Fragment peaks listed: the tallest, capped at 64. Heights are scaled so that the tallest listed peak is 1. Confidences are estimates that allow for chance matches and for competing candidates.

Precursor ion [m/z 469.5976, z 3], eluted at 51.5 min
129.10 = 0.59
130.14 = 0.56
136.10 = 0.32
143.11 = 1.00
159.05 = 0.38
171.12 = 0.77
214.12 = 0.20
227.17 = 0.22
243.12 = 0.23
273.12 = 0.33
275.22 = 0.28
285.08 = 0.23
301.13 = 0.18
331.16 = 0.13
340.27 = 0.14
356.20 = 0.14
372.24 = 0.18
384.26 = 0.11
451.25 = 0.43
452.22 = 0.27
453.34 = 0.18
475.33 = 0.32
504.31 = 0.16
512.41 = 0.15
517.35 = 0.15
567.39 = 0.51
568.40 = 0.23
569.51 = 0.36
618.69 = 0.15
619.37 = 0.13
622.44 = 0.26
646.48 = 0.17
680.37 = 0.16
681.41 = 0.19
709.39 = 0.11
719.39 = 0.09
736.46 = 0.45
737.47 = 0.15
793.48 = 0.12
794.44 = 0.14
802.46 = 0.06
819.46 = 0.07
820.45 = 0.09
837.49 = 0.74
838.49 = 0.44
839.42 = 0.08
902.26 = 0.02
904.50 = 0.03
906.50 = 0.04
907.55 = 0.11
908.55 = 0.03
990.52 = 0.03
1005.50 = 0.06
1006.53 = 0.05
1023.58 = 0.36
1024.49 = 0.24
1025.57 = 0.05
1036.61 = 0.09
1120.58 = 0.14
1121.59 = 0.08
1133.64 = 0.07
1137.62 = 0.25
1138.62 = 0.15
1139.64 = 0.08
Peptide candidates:
* VAVNWTNFSLKK (99%)
Calculated monoisotopic mass: 1405.7718 Da
Cleavages seen: 8 of 11
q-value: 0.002
Protein's organism: Homo sapiens
Order taken from the database: V1-A2, S9-L10
Interpreted peaks: 143.11 is a2+ | 171.12 is b2+ | 837.49 is y7+ | 129.10 is y1-H2O+ | 736.46 is y6+ | 838.49 is y7+ M+1 | 159.05 is imm(W) | 1023.58 is y8+ | 569.51 is y9++ | 475.33 is y4+ | 275.22 is y2+ | 622.44 is y5+ | 1137.62 is y9+ | 1024.49 is y8+ M+1 | 1138.62 is y9+ M+1 | 512.41 is y8++ | 737.47 is y6+ M+1 | 618.69 is y10++ | 356.20 is a4+ | 1120.58 is y9-NH3+ | 384.26 is b4+ | 719.39 is y6-NH3+ | 820.45 is y7-NH3+ | 1121.59 is y9-NH3+ M+1 | 819.46 is y7-H2O+ | 1005.50 is y8-H2O+ | 904.50 is a8+

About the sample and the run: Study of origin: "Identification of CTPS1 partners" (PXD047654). Organism of origin: Homo sapiens. Sample conditions: strain: HEK293T; material: cells; extract: GFP-Trap immunoprecipitate, on-bead tryptic digest. Proteins were proteolysed with trypsin. Precursors were fragmented using HCD; instrument: Orbitrap Fusion. MS2 resolution: low (0.5 m/z tolerance).